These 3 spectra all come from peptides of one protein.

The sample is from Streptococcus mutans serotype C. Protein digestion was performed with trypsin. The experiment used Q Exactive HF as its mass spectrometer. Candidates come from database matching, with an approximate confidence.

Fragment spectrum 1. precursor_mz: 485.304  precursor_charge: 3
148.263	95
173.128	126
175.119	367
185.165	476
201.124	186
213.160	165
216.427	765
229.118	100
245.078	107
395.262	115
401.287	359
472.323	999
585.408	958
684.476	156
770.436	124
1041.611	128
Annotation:
m/z 472.323: y4
m/z 585.408: y5
m/z 185.165: a2
m/z 175.119: y1
m/z 401.287: y3
m/z 201.124: internal IS
m/z 213.160: b2
m/z 684.476: y6
m/z 173.128: internal IS-CO
m/z 770.436: b7
m/z 395.262: b4-H2O
m/z 245.078: internal DE
m/z 229.118: internal LD
Likeliest peptide: VISILDEVIALIR (very high, 99%)

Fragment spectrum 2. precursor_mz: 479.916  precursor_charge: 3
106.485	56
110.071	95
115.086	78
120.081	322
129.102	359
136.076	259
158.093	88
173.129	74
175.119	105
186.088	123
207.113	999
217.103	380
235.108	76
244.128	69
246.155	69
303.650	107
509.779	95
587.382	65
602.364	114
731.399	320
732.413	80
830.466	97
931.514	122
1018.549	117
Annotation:
m/z 207.113: a2
m/z 120.081: Imm-F
m/z 731.399: y6
m/z 186.088: internal NA
m/z 931.514: y8
m/z 1018.549: y9
m/z 602.364: y5
m/z 175.119: y1
m/z 830.466: y7
m/z 509.779: y9²⁺
m/z 158.093: y1-NH3
m/z 235.108: b2
Likeliest peptide: SFNASTVEELGKR (very high, 99%)

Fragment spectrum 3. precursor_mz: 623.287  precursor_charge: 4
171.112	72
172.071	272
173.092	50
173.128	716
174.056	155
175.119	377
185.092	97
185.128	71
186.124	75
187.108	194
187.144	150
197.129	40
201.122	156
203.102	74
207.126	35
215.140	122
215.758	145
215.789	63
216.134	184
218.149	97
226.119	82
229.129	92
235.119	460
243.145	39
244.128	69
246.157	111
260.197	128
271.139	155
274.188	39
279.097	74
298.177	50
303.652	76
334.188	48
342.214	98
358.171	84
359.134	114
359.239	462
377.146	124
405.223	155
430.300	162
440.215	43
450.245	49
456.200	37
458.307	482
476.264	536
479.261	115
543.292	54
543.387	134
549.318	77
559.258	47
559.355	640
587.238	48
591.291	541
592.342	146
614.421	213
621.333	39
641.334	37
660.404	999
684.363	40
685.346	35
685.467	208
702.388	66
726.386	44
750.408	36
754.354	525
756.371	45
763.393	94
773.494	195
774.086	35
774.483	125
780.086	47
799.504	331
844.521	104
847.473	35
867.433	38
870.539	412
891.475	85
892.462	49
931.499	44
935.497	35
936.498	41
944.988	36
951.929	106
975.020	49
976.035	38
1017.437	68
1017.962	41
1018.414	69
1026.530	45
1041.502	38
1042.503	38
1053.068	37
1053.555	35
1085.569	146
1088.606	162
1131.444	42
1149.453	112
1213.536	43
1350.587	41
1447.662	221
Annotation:
m/z 591.291: y5
m/z 476.264: y4
m/z 754.354: y6
m/z 175.119: y1
m/z 1447.662: y13
m/z 187.108: b2
m/z 216.134: a3
m/z 271.139: internal VGN
m/z 405.223: y3
m/z 951.929: y17²⁺
m/z 358.171: b4
m/z 226.119: b3-H2O
m/z 244.128: b3
m/z 1017.437: y18²⁺
m/z 1213.536: y11
m/z 440.215: b5-NH3
m/z 1350.587: y12
m/z 274.188: y2
m/z 1042.503: y9 iso1
m/z 1041.502: y9
m/z 867.433: y7
m/z 456.200: internal GNFH
Likeliest peptide: SVGNVMGNFHPHGDSSIYDAMVR (very high, 99%)
Likely co-fragmented peptide: SKPHVNIGTIGHVDHGKTTLTAAITTVLAR (5+, m/z 622.55): y2 246.157, y3 359.239, b4 450.245, y4 458.307, y5 559.355, y6 660.404, y8 844.521

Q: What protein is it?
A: DNA topoisomerase 4 subunit A (parC, A0AAX1K3Q6).

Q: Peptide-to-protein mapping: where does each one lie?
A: SVGNVMGNFHPHGDSSIYDAMVR (65-87), VISILDEVIALIR (381-393), SFNASTVEELGKR (519-531).

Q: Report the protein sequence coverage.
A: Coverage: 49 of 818 residues, 6%.